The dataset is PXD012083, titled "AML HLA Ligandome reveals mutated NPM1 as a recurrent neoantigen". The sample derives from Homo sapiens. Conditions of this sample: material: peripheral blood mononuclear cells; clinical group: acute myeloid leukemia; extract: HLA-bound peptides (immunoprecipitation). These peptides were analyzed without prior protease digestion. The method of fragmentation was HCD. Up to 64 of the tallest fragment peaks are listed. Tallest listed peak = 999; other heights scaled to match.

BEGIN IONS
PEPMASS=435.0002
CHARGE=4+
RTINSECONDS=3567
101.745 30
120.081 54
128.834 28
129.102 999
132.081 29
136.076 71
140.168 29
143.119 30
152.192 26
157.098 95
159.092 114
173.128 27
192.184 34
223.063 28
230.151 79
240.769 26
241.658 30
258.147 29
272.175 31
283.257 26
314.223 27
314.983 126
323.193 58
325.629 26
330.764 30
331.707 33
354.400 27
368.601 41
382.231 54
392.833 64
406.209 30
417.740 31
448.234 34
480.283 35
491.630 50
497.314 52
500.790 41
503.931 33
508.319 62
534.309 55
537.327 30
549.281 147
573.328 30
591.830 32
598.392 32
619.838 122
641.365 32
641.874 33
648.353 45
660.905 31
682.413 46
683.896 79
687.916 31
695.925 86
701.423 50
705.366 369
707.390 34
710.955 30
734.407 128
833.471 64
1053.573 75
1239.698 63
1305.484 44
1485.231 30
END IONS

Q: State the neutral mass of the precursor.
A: In daltons, 1735.972, from (m/z − 1.00728) × 4.

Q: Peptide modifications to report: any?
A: None.

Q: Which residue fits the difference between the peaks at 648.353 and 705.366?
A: Difference 57.013, in line with glycine (G) (residue mass 57.021).

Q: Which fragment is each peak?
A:
448.23  y3
549.28  y4
648.35  y5
705.37  y6
833.47  y7
1053.57  y9
619.84  y11++
683.90  y12++
734.41  y13++
241.66  b5-NH3++
143.12  a2
258.15  internal-GVT
314.22  internal-KGK
406.21  internal-GKGY
136.08  imm(Y)
159.09  imm(W)

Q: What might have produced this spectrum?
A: IGVTKGKGYKGVTSRW [secure]